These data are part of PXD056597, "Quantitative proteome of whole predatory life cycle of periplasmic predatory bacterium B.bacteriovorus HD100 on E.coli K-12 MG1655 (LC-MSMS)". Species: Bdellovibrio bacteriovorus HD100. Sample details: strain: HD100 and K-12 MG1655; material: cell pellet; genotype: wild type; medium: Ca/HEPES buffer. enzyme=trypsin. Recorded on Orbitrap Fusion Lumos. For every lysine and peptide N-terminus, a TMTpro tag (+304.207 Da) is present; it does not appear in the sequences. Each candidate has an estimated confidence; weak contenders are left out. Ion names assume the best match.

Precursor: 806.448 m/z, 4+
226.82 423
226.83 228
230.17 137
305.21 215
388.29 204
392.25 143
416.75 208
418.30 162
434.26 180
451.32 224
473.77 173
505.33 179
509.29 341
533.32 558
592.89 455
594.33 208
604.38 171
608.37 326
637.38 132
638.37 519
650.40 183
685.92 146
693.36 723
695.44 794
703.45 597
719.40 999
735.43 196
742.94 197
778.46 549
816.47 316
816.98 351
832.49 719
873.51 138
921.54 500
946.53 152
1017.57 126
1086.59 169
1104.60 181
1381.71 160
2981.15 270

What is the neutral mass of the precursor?
3221.763 Da, the result of (m/z minus 1.00728) times 4.

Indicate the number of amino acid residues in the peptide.
20 amino acid residues.

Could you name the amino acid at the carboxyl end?
Lysine (K).

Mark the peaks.
y1 +K = 451.32 | y3 +PF = 695.44 | y5++ +GK = 592.89 | y6++ +D = 650.40 | y7++ +A = 685.92 | y8++ +N = 742.94 | y9++ +F = 816.47 | y11++ +PI = 921.54 | b1 +E = 434.26 | b2 +V = 533.32 | b3 +W = 719.40 | b4 +I = 832.49 | b5 +N = 946.53 | b6 +A = 1017.57 | b7 +S = 1104.60 | b9 +YN = 1381.71 | b7-H2O = 1086.59 | a2 = 505.33 | whole tag = 305.21 | y9++ isotope = 816.98

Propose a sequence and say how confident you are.
EVWINASYNPIFNADGKPFK
P(correct): 99%
Close rivals: none found

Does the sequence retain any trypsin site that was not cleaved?
Zero missed sites.

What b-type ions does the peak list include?
b1, b2, b3, b4, b5, b6, b7 and b9.

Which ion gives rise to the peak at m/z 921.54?
m/z 921.54 corresponds to y11++, i.e. the last 11 residues (PIFNADGKPFK), charge 2+.

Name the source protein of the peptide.
Methyl-accepting chemotaxis protein (mcpA, Q6MJE7), residues 251 to 270.